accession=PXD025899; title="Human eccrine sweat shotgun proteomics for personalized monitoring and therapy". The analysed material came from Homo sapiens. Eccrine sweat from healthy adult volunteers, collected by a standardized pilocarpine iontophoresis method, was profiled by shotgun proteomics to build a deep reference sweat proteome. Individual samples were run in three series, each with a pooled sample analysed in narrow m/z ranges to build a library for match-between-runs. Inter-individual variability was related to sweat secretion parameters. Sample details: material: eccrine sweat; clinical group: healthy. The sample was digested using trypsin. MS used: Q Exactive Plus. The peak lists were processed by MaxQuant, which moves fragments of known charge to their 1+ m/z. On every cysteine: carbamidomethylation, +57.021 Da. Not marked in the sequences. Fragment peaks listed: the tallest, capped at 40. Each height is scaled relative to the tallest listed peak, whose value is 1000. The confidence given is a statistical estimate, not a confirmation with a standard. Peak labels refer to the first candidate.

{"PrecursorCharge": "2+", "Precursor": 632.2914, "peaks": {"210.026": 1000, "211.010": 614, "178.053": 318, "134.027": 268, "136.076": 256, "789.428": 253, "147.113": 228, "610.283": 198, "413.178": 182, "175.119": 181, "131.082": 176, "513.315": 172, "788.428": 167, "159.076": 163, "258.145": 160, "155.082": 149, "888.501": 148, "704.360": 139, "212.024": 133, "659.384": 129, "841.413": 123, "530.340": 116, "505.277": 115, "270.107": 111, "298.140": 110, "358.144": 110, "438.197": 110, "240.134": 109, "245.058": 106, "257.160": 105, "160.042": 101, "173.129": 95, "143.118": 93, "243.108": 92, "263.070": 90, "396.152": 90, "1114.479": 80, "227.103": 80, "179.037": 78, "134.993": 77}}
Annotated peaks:
y1	147.113
imm Y	136.076
Call: SGGNFHGEYPAK (45%)